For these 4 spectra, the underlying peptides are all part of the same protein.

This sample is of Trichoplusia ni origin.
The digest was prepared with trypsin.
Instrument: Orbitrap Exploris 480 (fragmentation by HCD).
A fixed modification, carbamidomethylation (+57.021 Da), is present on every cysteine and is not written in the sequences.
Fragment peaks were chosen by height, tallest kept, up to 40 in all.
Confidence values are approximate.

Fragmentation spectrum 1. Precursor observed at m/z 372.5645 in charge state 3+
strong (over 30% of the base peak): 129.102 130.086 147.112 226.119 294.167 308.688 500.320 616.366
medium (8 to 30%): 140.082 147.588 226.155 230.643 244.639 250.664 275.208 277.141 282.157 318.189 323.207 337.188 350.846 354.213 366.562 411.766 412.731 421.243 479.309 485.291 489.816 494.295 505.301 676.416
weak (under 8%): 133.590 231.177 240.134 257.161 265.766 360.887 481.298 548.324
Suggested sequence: HRPPKPQKK
Confidence: firm
Peak assignments:
mz,ion
129.10,y1-H2O+
130.09,y1-NH3+
147.11,y1+
147.59,b2++
226.12,internal-PQ
226.16,internal-PK
244.64,b4++
250.66,y4++
257.16,internal-QK
275.21,y2+
277.14,b2-NH3+
294.17,b2+
308.69,b5++
323.21,internal-PPK
354.21,internal-KPQ
366.56,prec-H2O+++
411.77,y7++
412.73,b7-NH3++
421.24,b7++
479.31,internal-RPPK
481.30,y8-NH3++
485.29,b8++
489.82,y8++
500.32,y4+
616.37,b5+
676.42,internal-PPKPQK

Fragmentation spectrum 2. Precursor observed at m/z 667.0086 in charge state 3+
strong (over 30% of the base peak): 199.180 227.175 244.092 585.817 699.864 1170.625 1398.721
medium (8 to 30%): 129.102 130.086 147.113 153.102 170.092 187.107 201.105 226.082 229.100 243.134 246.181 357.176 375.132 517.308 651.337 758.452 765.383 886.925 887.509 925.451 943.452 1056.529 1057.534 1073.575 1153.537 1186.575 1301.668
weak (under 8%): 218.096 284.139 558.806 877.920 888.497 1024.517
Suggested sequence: LLENMPMPWEQIRDVK
Confidence: firm
Peak assignments:
mz,ion
129.10,y1-H2O+
130.09,y1-NH3+
147.11,y1+
199.18,a2+
201.11,internal-MP-CO
226.08,internal-EN-H2O
227.18,b2+
229.10,internal-MP
243.13,internal-LE
244.09,internal-EN
246.18,y2+
284.14,internal-PW
357.18,internal-LEN
375.13,internal-ENM
517.31,y4+
585.82,y9++
651.34,y10++
699.86,y11++
758.45,y6+
765.38,y12++
877.92,y14-H2O++
886.93,y14++
1073.58,y8+
1170.63,y9+
1301.67,y10+
1398.72,y11+

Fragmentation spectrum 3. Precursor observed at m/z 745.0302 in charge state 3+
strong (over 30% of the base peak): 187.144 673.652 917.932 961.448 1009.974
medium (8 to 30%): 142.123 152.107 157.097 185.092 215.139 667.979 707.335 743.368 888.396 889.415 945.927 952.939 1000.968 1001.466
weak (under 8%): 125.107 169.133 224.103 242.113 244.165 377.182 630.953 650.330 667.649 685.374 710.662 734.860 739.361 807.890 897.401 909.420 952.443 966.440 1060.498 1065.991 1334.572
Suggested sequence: LTPSGYEWGARNTDRGNNPK
Confidence: firm
Peak assignments:
mz,ion
157.10,internal-PS-CO
185.09,internal-PS
187.14,a2+
215.14,b2+
224.10,internal-PSG-H2O
242.11,internal-PSG
244.17,y2+
650.33,y12++
673.65,y18+++
685.37,y6+
707.34,y19+++
734.86,y13-NH3++
743.37,y13++
807.89,y14++
889.42,y15++
909.42,y16-NH3++
917.93,y16++
952.44,y17-H2O++
952.94,y17-NH3++
961.45,y17++
1000.97,y18-H2O++
1001.47,y18-NH3++
1009.97,y18++
1060.50,y19++

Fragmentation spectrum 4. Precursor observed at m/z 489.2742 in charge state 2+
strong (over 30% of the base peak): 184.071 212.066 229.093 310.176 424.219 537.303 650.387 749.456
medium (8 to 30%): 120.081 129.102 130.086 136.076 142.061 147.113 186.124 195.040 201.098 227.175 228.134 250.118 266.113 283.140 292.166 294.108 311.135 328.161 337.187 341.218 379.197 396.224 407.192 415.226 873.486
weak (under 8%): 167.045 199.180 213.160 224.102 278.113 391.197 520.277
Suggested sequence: NNVIINYK
Confidence: firm
Peak assignments:
mz,ion
129.10,y1-H2O+
130.09,y1-NH3+
136.08,imm(Y)
147.11,y1+
199.18,internal-II-CO
201.10,a2+
212.07,b2-NH3+
213.16,internal-VI
227.18,internal-II
228.13,internal-IN
229.09,b2+
250.12,internal-NY-CO
278.11,internal-NY
292.17,y2-H2O+
310.18,y2+
311.14,b3-NH3+
328.16,b3+
341.22,internal-IIN
391.20,internal-INY
407.19,y3-NH3+
424.22,y3+
520.28,y4-NH3+
537.30,y4+
650.39,y5+
749.46,y6+

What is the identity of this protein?
Pre-mRNA-processing-splicing factor 8 (LOC113502029, A0A7E5WFK0).